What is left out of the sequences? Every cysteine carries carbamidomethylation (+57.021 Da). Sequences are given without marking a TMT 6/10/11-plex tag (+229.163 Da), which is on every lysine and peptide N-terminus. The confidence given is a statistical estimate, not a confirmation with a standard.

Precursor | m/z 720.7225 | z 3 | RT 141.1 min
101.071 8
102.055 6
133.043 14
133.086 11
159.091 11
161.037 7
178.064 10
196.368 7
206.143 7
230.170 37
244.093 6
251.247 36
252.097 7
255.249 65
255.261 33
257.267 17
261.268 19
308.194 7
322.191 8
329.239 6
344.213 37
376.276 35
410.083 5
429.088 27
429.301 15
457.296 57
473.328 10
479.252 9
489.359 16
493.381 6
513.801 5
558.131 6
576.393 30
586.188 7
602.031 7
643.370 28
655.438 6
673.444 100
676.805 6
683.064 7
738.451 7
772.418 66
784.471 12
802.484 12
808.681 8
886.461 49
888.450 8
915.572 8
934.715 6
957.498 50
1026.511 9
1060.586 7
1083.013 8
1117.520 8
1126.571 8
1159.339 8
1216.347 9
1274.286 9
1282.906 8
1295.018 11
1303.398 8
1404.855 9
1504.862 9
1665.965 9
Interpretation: NIWENACQLEPSLK
Probability: 99%
PTMs: only the fixed ones; Monoisotopic mass: 2159.1451 Da; Matched intensity: 57%; Source protein: D-amino-acid oxidase (A0A3Q2DJQ6); Species: Cyprinodon variegatus; Neutral mass: 2159.146 Da
Peak labels: 673.444 = y4, 772.418 = b4, 457.296 = b2, 957.498 = b6, 886.461 = b5, 344.213 = b1, 230.170 = tag ion, 376.276 = y1, 576.393 = y3, 643.370 = b3, 489.359 = y2, 429.301 = a2, 133.043 = imm. C(cam), 784.471 = y5-H2O, 802.484 = y5, 159.091 = imm. W, 101.071 = imm. Q, 915.572 = y6, 1117.520 = b7, 655.438 = y4-H2O, 244.093 = int. EN, 102.055 = imm. E, 513.801 = y7-NH3²⁺

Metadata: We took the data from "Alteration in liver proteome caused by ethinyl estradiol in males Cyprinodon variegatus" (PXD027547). The sample under study is from Cyprinodon variegatus. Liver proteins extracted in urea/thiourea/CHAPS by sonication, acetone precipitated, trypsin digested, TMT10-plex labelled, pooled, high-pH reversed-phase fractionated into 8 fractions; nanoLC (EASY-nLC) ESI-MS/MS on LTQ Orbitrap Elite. Sample details: run type: fraction series; material: liver; sex: male; TMT mix: 5 ethinyl estradiol 100 ng/L pools and 5 solvent control (DMSO) pools; time: 7 days exposure. The digest was prepared with trypsin. The instrument in this experiment was LTQ Orbitrap Elite.